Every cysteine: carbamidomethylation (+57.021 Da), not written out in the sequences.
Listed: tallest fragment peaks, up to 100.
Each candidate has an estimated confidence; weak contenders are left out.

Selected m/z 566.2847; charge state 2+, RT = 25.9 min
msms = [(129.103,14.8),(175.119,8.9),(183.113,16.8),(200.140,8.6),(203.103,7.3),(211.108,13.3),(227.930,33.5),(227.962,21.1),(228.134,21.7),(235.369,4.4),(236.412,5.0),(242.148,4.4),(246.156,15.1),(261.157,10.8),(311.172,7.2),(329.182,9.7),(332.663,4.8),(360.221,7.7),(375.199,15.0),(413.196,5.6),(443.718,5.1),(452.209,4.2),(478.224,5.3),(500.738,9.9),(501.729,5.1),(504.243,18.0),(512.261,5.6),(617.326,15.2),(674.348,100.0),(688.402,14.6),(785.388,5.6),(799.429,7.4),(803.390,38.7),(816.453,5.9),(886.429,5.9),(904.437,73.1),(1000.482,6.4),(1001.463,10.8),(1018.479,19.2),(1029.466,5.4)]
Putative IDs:
  LNTEGLEEAR (prob. 0.99)
Molecular formula: C46H78N14O19; Calculated monoisotopic mass: 1130.5568 Da; Cleavages seen: 9 of 9; Species: Heterocephalus glaber
Annotated peaks: y1 175.12, a2 200.14, b2-17 211.11, b2 228.13, y2 246.16, b3-18 311.17, b3 329.18, y3 375.20, y8-18^2+ 443.72, y9-18^2+ 500.74, y4 504.24, y5 617.33, y6 674.35, y7 803.39, y8 904.44, y9-17 1001.46, y9 1018.48

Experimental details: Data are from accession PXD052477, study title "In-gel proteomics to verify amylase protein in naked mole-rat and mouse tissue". Organisms in this study: Mus musculus and Heterocephalus glaber. Experimental condition: extract: in-gel tryptic digest. The sample was digested using trypsin. The instrument in this experiment was Orbitrap Exploris 480; ions were fragmented by HCD.